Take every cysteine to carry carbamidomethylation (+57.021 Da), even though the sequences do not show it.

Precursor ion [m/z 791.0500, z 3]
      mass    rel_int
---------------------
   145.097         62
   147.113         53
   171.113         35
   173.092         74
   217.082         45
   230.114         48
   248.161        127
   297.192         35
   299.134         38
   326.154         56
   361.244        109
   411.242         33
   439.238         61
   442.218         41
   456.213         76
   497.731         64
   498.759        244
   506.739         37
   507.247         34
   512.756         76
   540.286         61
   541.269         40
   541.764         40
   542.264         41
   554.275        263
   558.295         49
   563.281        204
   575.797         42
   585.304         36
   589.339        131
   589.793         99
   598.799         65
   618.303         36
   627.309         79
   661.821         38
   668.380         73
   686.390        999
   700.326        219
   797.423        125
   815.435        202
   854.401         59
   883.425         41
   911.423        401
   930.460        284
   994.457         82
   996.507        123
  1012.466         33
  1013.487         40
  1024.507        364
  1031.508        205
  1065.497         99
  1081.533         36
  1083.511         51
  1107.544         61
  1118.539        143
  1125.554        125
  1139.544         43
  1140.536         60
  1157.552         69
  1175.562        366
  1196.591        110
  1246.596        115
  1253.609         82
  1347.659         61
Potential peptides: {"LGQ(deam)ERDPGGITAGSTDEPPMLTK": "very high, 99%"}
Calculated mass: 2370.1373 Da
Error: -3.8 ppm
Bond coverage: 17 of 22
Protein: B-cell CLL/lymphoma 7 protein family member C (BCL7C, Q8WUZ0)
Protein positions: 143-165
Neutral mass: 2370.128 Da
Annotated peaks: 145.097 int(TA-CO) | 147.113 y1 | 171.113 b2 | 173.092 int(TA) | 217.082 int(TD) | 230.114 int(TAG) | 248.161 y2 | 326.154 int(PPM) | 361.244 y3 | 439.238 int(PPML) | 456.213 b9(2+) | 507.247 y9-H2O(2+) | 512.756 b10(2+) | 540.286 int(PPMLT) | 554.275 b11-H2O(2+) | 563.281 b11(2+) | 585.304 b5 | 589.339 y5 | 589.793 b12-H2O(2+) | 598.799 b12(2+) | 618.303 b13-H2O(2+) | 627.309 b13(2+) | 661.821 b14-H2O(2+) | 668.380 y6-H2O | 686.390 y6 | 700.326 b6 | 797.423 y7-H2O | 815.435 y7 | 854.401 b8 | 883.425 a9 | 911.423 b9 | 930.460 y8 | 996.507 a10 | 1024.507 b10 | 1031.508 y9 | 1107.544 b11-H2O | 1118.539 y10 | 1125.554 b11 | 1157.552 y11-H2O | 1175.562 y11 | 1196.591 b12 | 1246.596 y12 | 1253.609 b13

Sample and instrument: The sample under study is from Homo sapiens. Cleavage enzyme: trypsin. Fragmentation was done with HCD.